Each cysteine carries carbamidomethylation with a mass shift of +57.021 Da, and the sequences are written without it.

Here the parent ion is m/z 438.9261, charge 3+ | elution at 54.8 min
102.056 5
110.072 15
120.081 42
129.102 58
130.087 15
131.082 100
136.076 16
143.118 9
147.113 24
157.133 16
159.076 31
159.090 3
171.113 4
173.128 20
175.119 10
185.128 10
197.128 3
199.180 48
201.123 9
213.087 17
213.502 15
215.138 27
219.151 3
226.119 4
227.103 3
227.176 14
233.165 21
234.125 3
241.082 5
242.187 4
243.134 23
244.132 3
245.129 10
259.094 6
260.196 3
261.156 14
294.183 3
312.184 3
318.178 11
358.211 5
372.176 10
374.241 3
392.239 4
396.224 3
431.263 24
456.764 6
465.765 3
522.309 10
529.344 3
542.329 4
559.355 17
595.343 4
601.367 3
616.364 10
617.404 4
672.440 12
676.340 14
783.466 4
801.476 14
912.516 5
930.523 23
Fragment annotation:
* 147.113 = y1
* 261.156 = y2
* 131.082 = y2(2+)
* 318.178 = y3
* 431.263 = y4
* 559.355 = y5
* 672.440 = y6
* 801.476 = y7
* 930.523 = y8
* 465.765 = y8(2+)
* 522.309 = y9(2+)
* 159.076 = b2
* 129.102 = y1-18
* 130.087 = y1-17
* 244.132 = y2-17
* 542.329 = y5-17
* 783.466 = y7-18
* 392.239 = y7-18(2+)
* 912.516 = y8-18
* 456.764 = y8-18(2+)
* 372.176 = internal LEE
* 102.056 = imm E
Candidates, best first:
1. SALLEEIKLGNK (secure)
Mods: none; Chemical formula: C58H103N15O19; Calculated monoisotopic mass: 1313.7555 Da; Bonds covered: 10 of 11; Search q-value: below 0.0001; From protein: Wiskott-Aldrich syndrome protein family member (DPMN_050697, A0A9D4HNB3); Species: Dreissena polymorpha; Precursor neutral mass: 1313.756 Da; Order not fixed by the main ion series: S1-A2

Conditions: In terms of species, the sample is from Dreissena polymorpha. The digesting enzyme was trypsin. Mass spectrometer used: Q Exactive HF.